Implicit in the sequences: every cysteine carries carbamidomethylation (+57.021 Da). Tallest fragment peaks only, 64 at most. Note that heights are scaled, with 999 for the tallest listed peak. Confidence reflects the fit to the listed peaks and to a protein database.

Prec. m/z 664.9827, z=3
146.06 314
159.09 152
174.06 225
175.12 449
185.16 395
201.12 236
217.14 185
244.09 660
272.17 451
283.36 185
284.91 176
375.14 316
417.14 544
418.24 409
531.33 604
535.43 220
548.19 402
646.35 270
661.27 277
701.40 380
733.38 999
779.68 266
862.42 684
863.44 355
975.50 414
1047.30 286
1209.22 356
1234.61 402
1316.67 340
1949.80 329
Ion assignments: 175.12 y1 +R | 418.24 y4 +TAA | 531.33 y5 +I | 646.35 y6 +D | 733.38 y7 +S | 862.42 y8 +E | 975.50 y9 +L | 174.06 b1 +(+42.01)-M | 417.14 b3 +DQ | 548.19 b4 +M | 661.27 b5 +L | 146.06 a1 | 244.09 int DQ | 375.14 int DQM
Putative peptide: (+42.01)-MDQMLVEELESDITAAR [near certain]
Mods: acetylation on the N-terminus
Elemental formula: C82H137N21O32S2
Calculated monoisotopic mass: 1991.9180 Da
Precursor error: +4.1 ppm
Share of listed intensity explained: 58%
Bonds covered: 11 of 16
Precursor neutral mass: 1991.926 Da

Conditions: The digest was prepared with trypsin. Fragmentation used: HCD.